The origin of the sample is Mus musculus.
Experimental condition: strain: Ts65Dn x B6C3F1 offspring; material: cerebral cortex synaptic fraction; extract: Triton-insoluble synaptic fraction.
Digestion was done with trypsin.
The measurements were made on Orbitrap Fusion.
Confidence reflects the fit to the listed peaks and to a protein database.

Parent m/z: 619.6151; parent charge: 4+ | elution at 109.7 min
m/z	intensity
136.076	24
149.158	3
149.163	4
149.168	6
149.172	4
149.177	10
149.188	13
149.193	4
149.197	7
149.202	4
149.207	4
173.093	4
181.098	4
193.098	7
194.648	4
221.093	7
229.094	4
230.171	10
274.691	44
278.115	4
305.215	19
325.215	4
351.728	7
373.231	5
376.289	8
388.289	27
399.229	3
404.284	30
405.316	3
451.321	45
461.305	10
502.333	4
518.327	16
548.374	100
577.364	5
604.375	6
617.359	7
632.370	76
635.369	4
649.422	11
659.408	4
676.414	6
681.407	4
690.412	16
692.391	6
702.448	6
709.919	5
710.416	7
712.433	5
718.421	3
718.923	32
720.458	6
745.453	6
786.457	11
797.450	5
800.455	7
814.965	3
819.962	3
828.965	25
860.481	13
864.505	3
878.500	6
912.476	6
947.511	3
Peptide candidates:
1. [+304.2071]-VGGNLDSK[+304.2071]GYGVATPK[+304.2071] (confident, 99%)
Elemental formula: C92[13C]21H186N22[15N]6O32
Calculated monoisotopic mass: 2474.4315 Da
Mass error: -0.1 ppm
Matched intensity: 78%
Bond coverage: 15 of 15
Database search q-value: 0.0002
Precursor neutral mass: 2474.431 Da
Residues the ladder does not order: none
Peak assignments:
y1 451.321
y2 548.374
y2++ 274.691
y3 649.422
y3++ 325.215
y4 720.458
b1 404.284
b2 461.305
b3 518.327
b4 632.370
b5 745.453
b6 860.481
b7 947.511
b8++ 690.412
b9++ 718.923
b10++ 800.455
b11++ 828.965
b12++ 878.500
y4-H2O 702.448
y4-H2O++ 351.728
b8-H2O++ 681.407
b9-H2O++ 709.919
b9-NH3++ 710.416
b11-H2O++ 819.962
a1 376.289
a4 604.375
int AT 173.093
int GY-CO 193.098
int GY 221.093
int GGN 229.094
int GYG 278.115
int SK[+304.2071]G 577.364
int DSK[+304.2071]-H2O 617.359
int DSK[+304.2071] 635.369
int DSK[+304.2071]G 692.391
immonium Y 136.076
intact tag 305.215